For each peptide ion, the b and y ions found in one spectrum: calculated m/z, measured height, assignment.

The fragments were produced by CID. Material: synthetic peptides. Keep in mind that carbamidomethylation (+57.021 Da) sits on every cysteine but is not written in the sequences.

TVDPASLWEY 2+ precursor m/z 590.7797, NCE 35
mz: 182.081; intensity: 242; id: y(1)
mz: 201.123; intensity: 71; id: b(2)
mz: 311.124; intensity: 330; id: y(2)
mz: 316.150; intensity: 264; id: b(3)
mz: 413.203; intensity: 30; id: b(4)
mz: 484.240; intensity: 425; id: b(5)
mz: 497.203; intensity: 949; id: y(3)
mz: 571.272; intensity: 736; id: b(6)
mz: 610.287; intensity: 624; id: y(4)
mz: 684.356; intensity: 1000; id: b(7)
mz: 697.319; intensity: 341; id: y(5)
mz: 768.356; intensity: 16; id: y(6)
mz: 865.409; intensity: 226; id: y(7)
mz: 870.436; intensity: 855; id: b(8)
mz: 980.436; intensity: 72; id: y(8)
mz: 999.478; intensity: 676; id: b(9)

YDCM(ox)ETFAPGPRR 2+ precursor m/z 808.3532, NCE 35
mz: 279.098; intensity: 4; id: b(2)
mz: 327.196; intensity: 4; id: y(6) 2+
mz: 331.220; intensity: 2; id: y(2)
mz: 400.730; intensity: 4; id: y(7) 2+
mz: 428.273; intensity: 7; id: y(3)
mz: 439.128; intensity: 10; id: b(3)
mz: 451.254; intensity: 56; id: y(8) 2+
mz: 485.294; intensity: 8; id: y(4)
mz: 515.775; intensity: 19; id: y(9) 2+
mz: 582.347; intensity: 68; id: y(5)
mz: 586.164; intensity: 8; id: b(4)
mz: 589.293; intensity: 22; id: y(10) 2+
mz: 653.384; intensity: 32; id: y(6)
mz: 669.308; intensity: 1000; id: y(11) 2+
mz: 715.206; intensity: 24; id: b(5)
mz: 721.297; intensity: 45; id: b(12) 2+
mz: 726.822; intensity: 22; id: y(12) 2+
mz: 800.453; intensity: 46; id: y(7)
mz: 816.254; intensity: 4; id: b(6)
mz: 901.500; intensity: 58; id: y(8)
mz: 963.322; intensity: 24; id: b(7)
mz: 1030.543; intensity: 8; id: y(9)
mz: 1034.359; intensity: 20; id: b(8)
mz: 1131.412; intensity: 4; id: b(9)
mz: 1177.578; intensity: 2; id: y(10)
mz: 1188.434; intensity: 5; id: b(10)
mz: 1285.486; intensity: 1; id: b(11)
mz: 1337.609; intensity: 3; id: y(11)
mz: 1441.588; intensity: 18; id: b(12)
mz: 1452.636; intensity: 2; id: y(12)

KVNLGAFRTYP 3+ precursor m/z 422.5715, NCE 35
mz: 228.152; intensity: 6; id: b(4) 2+
mz: 228.171; intensity: 6; id: b(2)
mz: 256.663; intensity: 28; id: b(5) 2+
mz: 279.134; intensity: 16; id: y(2)
mz: 292.182; intensity: 28; id: b(6) 2+
mz: 342.179; intensity: 35; id: y(5) 2+
mz: 342.214; intensity: 35; id: b(3)
mz: 365.716; intensity: 16; id: b(7) 2+
mz: 380.182; intensity: 13; id: y(3)
mz: 406.208; intensity: 34; id: y(7) 2+
mz: 443.767; intensity: 25; id: b(8) 2+
mz: 455.298; intensity: 25; id: b(4)
mz: 462.751; intensity: 5; id: y(8) 2+
mz: 494.290; intensity: 42; id: b(9) 2+
mz: 512.319; intensity: 33; id: b(5)
mz: 519.772; intensity: 10; id: y(9) 2+
mz: 536.283; intensity: 18; id: y(4)
mz: 569.306; intensity: 16; id: y(10) 2+
mz: 575.822; intensity: 1000; id: b(10) 2+
mz: 583.356; intensity: 33; id: b(6)
mz: 683.351; intensity: 32; id: y(5)
mz: 730.425; intensity: 6; id: b(7)
mz: 754.388; intensity: 10; id: y(6)
mz: 811.410; intensity: 1; id: y(7)
mz: 924.494; intensity: 1; id: y(8)
mz: 987.573; intensity: 1; id: b(9)

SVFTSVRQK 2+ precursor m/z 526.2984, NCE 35
mz: 147.113; intensity: 1; id: y(1)
mz: 187.108; intensity: 63; id: b(2)
mz: 275.171; intensity: 12; id: y(2)
mz: 309.190; intensity: 28; id: y(5) 2+
mz: 334.176; intensity: 40; id: b(3)
mz: 359.714; intensity: 61; id: y(6) 2+
mz: 389.216; intensity: 8; id: b(7) 2+
mz: 431.272; intensity: 90; id: y(3)
mz: 433.248; intensity: 1000; id: y(7) 2+
mz: 435.224; intensity: 33; id: b(4)
mz: 453.246; intensity: 8; id: b(8) 2+
mz: 482.782; intensity: 50; id: y(8) 2+
mz: 530.341; intensity: 58; id: y(4)
mz: 617.373; intensity: 282; id: y(5)
mz: 621.324; intensity: 2; id: b(6)
mz: 718.421; intensity: 314; id: y(6)
mz: 777.425; intensity: 48; id: b(7)
mz: 865.489; intensity: 284; id: y(7)
mz: 905.484; intensity: 42; id: b(8)
mz: 964.557; intensity: 1; id: y(8)

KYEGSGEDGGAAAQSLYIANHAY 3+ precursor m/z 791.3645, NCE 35
mz: 253.118; intensity: 49; id: y(2)
mz: 283.134; intensity: 13; id: b(5) 2+
mz: 288.132; intensity: 18; id: y(5) 2+
mz: 344.674; intensity: 19; id: y(6) 2+
mz: 376.167; intensity: 7; id: b(7) 2+
mz: 390.177; intensity: 72; id: y(3)
mz: 421.208; intensity: 55; id: b(3)
mz: 426.206; intensity: 39; id: y(7) 2+
mz: 478.230; intensity: 56; id: b(4)
mz: 490.701; intensity: 35; id: b(10) 2+
mz: 504.220; intensity: 347; id: y(4)
mz: 526.220; intensity: 76; id: b(11) 2+
mz: 526.264; intensity: 76; id: y(9) 2+
mz: 561.739; intensity: 105; id: b(12) 2+
mz: 565.262; intensity: 83; id: b(5)
mz: 575.257; intensity: 818; id: y(5)
mz: 590.293; intensity: 259; id: y(10) 2+
mz: 597.257; intensity: 347; id: b(13) 2+
mz: 622.283; intensity: 79; id: b(6)
mz: 625.812; intensity: 145; id: y(11) 2+
mz: 661.286; intensity: 326; id: b(14) 2+
mz: 661.330; intensity: 326; id: y(12) 2+
mz: 688.341; intensity: 608; id: y(6)
mz: 704.802; intensity: 212; id: b(15) 2+
mz: 725.360; intensity: 256; id: y(14) 2+
mz: 751.326; intensity: 97; id: b(7)
mz: 761.344; intensity: 616; id: b(16) 2+
mz: 811.384; intensity: 12; id: y(16) 2+
mz: 842.876; intensity: 304; id: b(17) 2+
mz: 851.405; intensity: 856; id: y(7)
mz: 866.353; intensity: 63; id: b(8)
mz: 899.418; intensity: 731; id: b(18) 2+
mz: 904.416; intensity: 35; id: y(18) 2+
mz: 923.374; intensity: 101; id: b(9)
mz: 934.937; intensity: 585; id: b(19) 2+
mz: 947.932; intensity: 69; id: y(19) 2+
mz: 964.489; intensity: 275; id: y(8)
mz: 976.443; intensity: 69; id: y(20) 2+
mz: 980.396; intensity: 46; id: b(10)
mz: 991.958; intensity: 57; id: b(20) 2+
mz: 1051.433; intensity: 459; id: b(11)
mz: 1051.521; intensity: 459; id: y(9)
mz: 1060.488; intensity: 850; id: b(21) 2+
mz: 1096.006; intensity: 1000; id: b(22) 2+
mz: 1122.470; intensity: 356; id: b(12)
mz: 1122.496; intensity: 356; id: y(22) 2+
mz: 1179.579; intensity: 135; id: y(10)
mz: 1193.507; intensity: 107; id: b(13)
mz: 1250.616; intensity: 46; id: y(11)
mz: 1321.566; intensity: 52; id: b(14)
mz: 1321.654; intensity: 52; id: y(12)
mz: 1449.712; intensity: 11; id: y(14)
mz: 1521.682; intensity: 28; id: b(16)

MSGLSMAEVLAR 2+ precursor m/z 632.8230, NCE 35
mz: 219.080; intensity: 52; id: b(2)
mz: 246.156; intensity: 149; id: y(2)
mz: 276.101; intensity: 102; id: b(3)
mz: 359.240; intensity: 162; id: y(3)
mz: 389.185; intensity: 139; id: b(4)
mz: 395.218; intensity: 2; id: y(7) 2+
mz: 438.734; intensity: 7; id: y(8) 2+
mz: 458.309; intensity: 260; id: y(4)
mz: 476.217; intensity: 103; id: b(5)
mz: 495.276; intensity: 5; id: y(9) 2+
mz: 523.787; intensity: 36; id: y(10) 2+
mz: 567.303; intensity: 65; id: y(11) 2+
mz: 587.351; intensity: 252; id: y(5)
mz: 607.258; intensity: 122; id: b(6)
mz: 658.388; intensity: 488; id: y(6)
mz: 678.295; intensity: 58; id: b(7)
mz: 789.429; intensity: 427; id: y(7)
mz: 807.338; intensity: 58; id: b(8)
mz: 876.461; intensity: 1000; id: y(8)
mz: 906.406; intensity: 96; id: b(9)
mz: 989.545; intensity: 56; id: y(9)
mz: 1019.490; intensity: 151; id: b(10)
mz: 1046.566; intensity: 207; id: y(10)
mz: 1090.527; intensity: 53; id: b(11)
mz: 1133.598; intensity: 76; id: y(11)

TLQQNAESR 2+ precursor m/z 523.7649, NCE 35
mz: 175.119; intensity: 67; id: y(1)
mz: 215.139; intensity: 113; id: b(2)
mz: 262.151; intensity: 133; id: y(2)
mz: 288.640; intensity: 6; id: y(5) 2+
mz: 343.198; intensity: 68; id: b(3)
mz: 391.194; intensity: 132; id: y(3)
mz: 416.699; intensity: 1000; id: y(7) 2+
mz: 462.231; intensity: 120; id: y(4)
mz: 471.256; intensity: 64; id: b(4)
mz: 473.241; intensity: 90; id: y(8) 2+
mz: 576.274; intensity: 198; id: y(5)
mz: 585.299; intensity: 55; id: b(5)
mz: 656.336; intensity: 51; id: b(6)
mz: 704.332; intensity: 347; id: y(6)
mz: 785.379; intensity: 61; id: b(7)
mz: 832.391; intensity: 440; id: y(7)
mz: 872.411; intensity: 64; id: b(8)